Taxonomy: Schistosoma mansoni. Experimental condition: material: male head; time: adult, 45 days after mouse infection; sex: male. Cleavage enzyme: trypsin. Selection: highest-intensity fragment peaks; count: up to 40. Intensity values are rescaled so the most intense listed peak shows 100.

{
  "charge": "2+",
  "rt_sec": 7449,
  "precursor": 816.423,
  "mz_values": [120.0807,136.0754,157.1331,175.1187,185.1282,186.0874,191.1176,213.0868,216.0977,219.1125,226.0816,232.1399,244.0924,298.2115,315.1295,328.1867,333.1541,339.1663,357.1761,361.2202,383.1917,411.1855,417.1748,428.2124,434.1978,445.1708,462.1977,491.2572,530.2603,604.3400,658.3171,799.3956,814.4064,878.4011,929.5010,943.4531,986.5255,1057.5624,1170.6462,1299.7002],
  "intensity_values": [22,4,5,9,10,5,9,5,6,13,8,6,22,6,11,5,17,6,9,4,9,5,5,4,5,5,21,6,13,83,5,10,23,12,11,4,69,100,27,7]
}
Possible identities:
- FANEIAGIPDLGTTGR (confidence 99%)
Mods: none
Chemical formula: C71H114N20O24
Matched intensity: 85%
Backbone bonds with an ion: 10 of 15
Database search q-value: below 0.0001
Peak identities:
1057.5624: y11+
604.3400: y6+
986.5255: y10+
1170.6462: y12+
244.0924: internal NE
120.0807: imm. F
462.1977: b4+
333.1541: b3+
219.1125: b2+
315.1295: internal ANE
929.5010: y9+
799.3956: b8-NH3+
185.1282: internal IA
357.1761: internal NEI
191.1176: a2+
175.1187: y1+
383.1917: internal GIPD
226.0816: internal NE-H2O
1299.7002: y13+
491.2572: y5+
216.0977: internal NE-CO
339.1663: internal NEI-H2O
232.1399: y2+
186.0874: internal AN
157.1331: internal IA-CO
445.1708: b4-NH3+
213.0868: internal PD
428.2124: internal ANEI